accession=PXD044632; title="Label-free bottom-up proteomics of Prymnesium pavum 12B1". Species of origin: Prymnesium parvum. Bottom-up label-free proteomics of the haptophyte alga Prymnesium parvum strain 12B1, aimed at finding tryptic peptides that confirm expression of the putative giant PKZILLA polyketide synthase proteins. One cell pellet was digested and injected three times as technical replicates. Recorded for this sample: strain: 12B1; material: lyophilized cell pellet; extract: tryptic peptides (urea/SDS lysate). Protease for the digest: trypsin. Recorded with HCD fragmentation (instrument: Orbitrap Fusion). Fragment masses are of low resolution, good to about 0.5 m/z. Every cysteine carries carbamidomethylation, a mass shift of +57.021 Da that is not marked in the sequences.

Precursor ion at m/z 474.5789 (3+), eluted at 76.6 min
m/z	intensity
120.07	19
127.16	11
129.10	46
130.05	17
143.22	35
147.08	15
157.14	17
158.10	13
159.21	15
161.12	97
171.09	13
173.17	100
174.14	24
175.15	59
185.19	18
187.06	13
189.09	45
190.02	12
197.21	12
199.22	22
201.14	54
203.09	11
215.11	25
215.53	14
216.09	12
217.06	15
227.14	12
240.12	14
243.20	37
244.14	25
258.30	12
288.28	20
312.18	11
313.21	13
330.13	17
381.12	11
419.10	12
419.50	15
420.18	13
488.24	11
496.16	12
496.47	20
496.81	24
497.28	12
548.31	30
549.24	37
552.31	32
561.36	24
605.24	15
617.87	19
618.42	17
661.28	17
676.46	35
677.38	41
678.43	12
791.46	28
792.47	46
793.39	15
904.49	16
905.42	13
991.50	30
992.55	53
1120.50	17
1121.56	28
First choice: TSLESLDKEMLR
Confidence: 0.99
Precursor error: -5.8 ppm | Intensity explained: 28% | Backbone bonds with an ion: 9 of 11 | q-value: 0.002 | Protein match: Carbamoyl-phosphate synthase (glutamine-hydrolyzing) (AB1Y20_015083, A0AB34JXG6) | Protein positions: 927-938 | Measured neutral mass: 1420.715 Da | Order taken from the database: T1-S2, E9-M10
Identified fragments:
m/z 161.12: a2
m/z 175.15: y1
m/z 189.09: b2
m/z 676.46: y5
m/z 548.31: y4
m/z 991.50: y8
m/z 791.46: y6
m/z 288.28: y2
m/z 496.47: y8 2+
m/z 1120.50: y9
m/z 157.14: y1-H2O
m/z 904.49: y7
m/z 171.09: b2-H2O